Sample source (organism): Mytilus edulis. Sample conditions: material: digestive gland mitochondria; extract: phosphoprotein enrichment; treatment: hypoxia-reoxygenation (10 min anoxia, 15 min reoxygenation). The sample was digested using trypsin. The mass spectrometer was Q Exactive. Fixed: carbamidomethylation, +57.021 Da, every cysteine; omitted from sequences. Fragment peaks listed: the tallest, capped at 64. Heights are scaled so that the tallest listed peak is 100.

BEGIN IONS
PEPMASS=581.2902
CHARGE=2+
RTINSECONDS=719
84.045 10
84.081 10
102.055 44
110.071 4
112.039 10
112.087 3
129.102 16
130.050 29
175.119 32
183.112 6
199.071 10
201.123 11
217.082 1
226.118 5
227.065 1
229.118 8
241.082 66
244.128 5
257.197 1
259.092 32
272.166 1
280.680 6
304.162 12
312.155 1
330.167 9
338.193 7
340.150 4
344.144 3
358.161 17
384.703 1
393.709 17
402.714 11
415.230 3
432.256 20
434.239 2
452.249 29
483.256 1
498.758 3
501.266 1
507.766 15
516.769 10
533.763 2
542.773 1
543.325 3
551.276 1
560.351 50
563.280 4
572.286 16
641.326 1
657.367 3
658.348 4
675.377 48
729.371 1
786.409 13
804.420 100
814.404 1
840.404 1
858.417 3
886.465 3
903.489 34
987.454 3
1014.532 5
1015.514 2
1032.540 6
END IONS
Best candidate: [Acetyl]-SEVEDKKER (very strong)
Theoretical neutral mass: 1160.5673 Da; Precursor mass error: -1.3 ppm; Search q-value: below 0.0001; From protein: YWHAB_Q_Z (MEDL_691, A0A8S3PR18); Protein positions: 2-10; Taxon: Mytilus edulis
Identified fragments:
175.119 y1+
304.162 y2+
432.256 y3+
560.351 y4+
280.680 y4++
675.377 y5+
338.193 y5++
804.420 y6+
402.714 y6++
903.489 y7+
452.249 y7++
1032.540 y8+
516.769 y8++
130.050 b1+
259.092 b2+
358.161 b3+
858.417 b7+
987.454 b8+
415.230 y3-NH3+
543.325 y4-NH3+
272.166 y4-NH3++
657.367 y5-H2O+
658.348 y5-NH3+
786.409 y6-H2O+
393.709 y6-H2O++
886.465 y7-NH3+
1015.514 y8-NH3+
507.766 y8-H2O++
241.082 b2-H2O+
340.150 b3-H2O+
840.404 b7-H2O+
102.055 a1+
330.167 a3+
572.286 parent-H2O++
201.123 int EV-CO
229.118 int EV
244.128 int DK
257.197 int KK
344.144 int VED
501.266 int EDKK
84.045 imm(E-H2O)
84.081 imm(K-NH3)
112.087 imm(R-NH3)